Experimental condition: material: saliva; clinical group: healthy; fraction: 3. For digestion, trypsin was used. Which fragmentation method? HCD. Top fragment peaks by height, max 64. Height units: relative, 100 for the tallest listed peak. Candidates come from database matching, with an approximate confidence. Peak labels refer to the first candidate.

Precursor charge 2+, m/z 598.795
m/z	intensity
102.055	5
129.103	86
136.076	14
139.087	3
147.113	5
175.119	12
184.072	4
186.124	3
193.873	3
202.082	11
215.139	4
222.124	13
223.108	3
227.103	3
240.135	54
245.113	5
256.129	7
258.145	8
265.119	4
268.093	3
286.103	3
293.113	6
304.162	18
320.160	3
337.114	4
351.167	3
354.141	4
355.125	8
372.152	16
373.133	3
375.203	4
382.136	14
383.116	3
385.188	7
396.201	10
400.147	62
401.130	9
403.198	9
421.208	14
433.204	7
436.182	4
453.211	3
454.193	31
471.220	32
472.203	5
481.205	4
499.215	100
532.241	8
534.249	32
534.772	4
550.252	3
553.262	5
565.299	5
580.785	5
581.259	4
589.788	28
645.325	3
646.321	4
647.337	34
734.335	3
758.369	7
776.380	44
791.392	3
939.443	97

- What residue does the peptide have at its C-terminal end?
  R, arginine.

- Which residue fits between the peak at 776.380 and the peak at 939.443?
  A gap of 163.063 fits tyrosine (Y), residue mass 163.063.

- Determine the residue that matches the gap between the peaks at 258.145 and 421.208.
  Gap 163.063: tyrosine (Y), residue mass 163.063.

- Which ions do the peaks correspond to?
  y1 at 175.12, y2 at 304.16, y3 at 433.20, y4 at 534.25, y5 at 647.34, y6 at 776.38, y7 at 939.44, b2 at 258.15, b3 at 421.21, b4 at 550.25, y6-H2O at 758.37, b2-H2O at 240.14, b3-H2O at 403.20, b4-H2O at 532.24, b5-H2O at 645.33, a1 at 102.06, precursor-H2O^2 at 589.79, IT internal at 215.14, YE-CO internal at 265.12, YE internal at 293.11, imm(Y) at 136.08

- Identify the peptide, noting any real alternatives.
  EKYEITEQ[Deamidated]R
Estimated confidence: 0.99

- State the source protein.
  Large ribosomal subunit protein eL6 (RPL6, Q02878), residues 238 to 246.

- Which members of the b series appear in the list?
  b2, b3 and b4.

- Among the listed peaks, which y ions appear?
  y1, y2, y3, y4, y5, y6 and y7.

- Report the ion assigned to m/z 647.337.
  Identity of m/z 647.337: y5 - the last 5 residues (ITEQR), charge 1+.